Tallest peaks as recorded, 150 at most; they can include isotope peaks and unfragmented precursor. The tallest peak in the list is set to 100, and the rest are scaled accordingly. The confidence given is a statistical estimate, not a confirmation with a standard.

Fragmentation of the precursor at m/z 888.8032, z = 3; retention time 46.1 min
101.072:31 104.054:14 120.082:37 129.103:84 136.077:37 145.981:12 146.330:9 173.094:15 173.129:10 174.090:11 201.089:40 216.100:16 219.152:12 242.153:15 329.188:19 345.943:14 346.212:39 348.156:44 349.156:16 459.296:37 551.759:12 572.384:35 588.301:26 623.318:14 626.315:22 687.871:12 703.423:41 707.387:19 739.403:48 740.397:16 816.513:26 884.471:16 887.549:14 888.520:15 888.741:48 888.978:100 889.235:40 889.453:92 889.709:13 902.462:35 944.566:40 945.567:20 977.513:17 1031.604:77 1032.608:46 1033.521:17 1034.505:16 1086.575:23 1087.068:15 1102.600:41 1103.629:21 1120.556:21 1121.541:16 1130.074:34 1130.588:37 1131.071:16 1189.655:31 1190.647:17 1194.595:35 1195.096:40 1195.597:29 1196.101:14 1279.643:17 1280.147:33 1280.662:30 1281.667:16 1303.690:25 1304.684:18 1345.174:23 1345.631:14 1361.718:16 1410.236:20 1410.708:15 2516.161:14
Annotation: 346.212 = y3, 459.296 = y4, 572.384 = y5, 703.423 = y6, 816.513 = y7, 944.566 = y9, 1031.604 = y10, 1189.655 = y12, 1303.690 = y13, 626.315 = b6, 739.403 = b7, 902.462 = b8, 1033.521 = b9, 1120.556 = b10, 129.103 = y1-H2O, 329.188 = y3-NH3, 707.387 = y14-H2O²⁺, 884.471 = b8-H2O, 551.759 = b10-H2O²⁺, 216.100 = ASG internal, 242.153 = LQ internal, 101.072 = imm. Q, 104.054 = imm. M, 136.077 = imm. Y, 945.567 = y9 isotope, 1032.608 = y10 isotope, 1304.684 = y13 isotope
Peptide candidates: {"DAKPDVLYMSLQNSASGALMLIQAK": "99%"}
Elemental formula: C116H194N30O37S2
Matched intensity: 42%
Backbone bonds with an ion: 14 of 24
From protein: Branched-chain amino acid ABC transporter substrate-binding protein (C3Y92_19645, A0A4P6HPU2)
Protein positions: 214-238

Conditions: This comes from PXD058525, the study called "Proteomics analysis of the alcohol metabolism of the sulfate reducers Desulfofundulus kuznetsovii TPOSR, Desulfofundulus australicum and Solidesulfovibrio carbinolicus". Label-free proteomics of sulfate-reducing bacteria grown on different alcohols as electron donors, with lactate as a non-alcohol control, to identify the alcohol dehydrogenases and aldehyde oxidoreductases used. Desulfofundulus kuznetsovii TPOSR was grown on methanol, ethanol, propanediols, butanol, pentanol and heptanol, with and without cobalt and vitamin B12. Desulfofundulus australicum and Solidesulfovibrio carbinolicus were grown on methanol, ethanol and lactate, in biological triplicates. Sample details: material: cells; genotype: wild type; treatment: electron donor: ethanol; dose: 20 mM; medium: sulfate basal medium with cobalt and vitamin B12; time: mid-exponential phase. Digestion was done with trypsin. Acquired on Orbitrap Exploris 480 with HCD.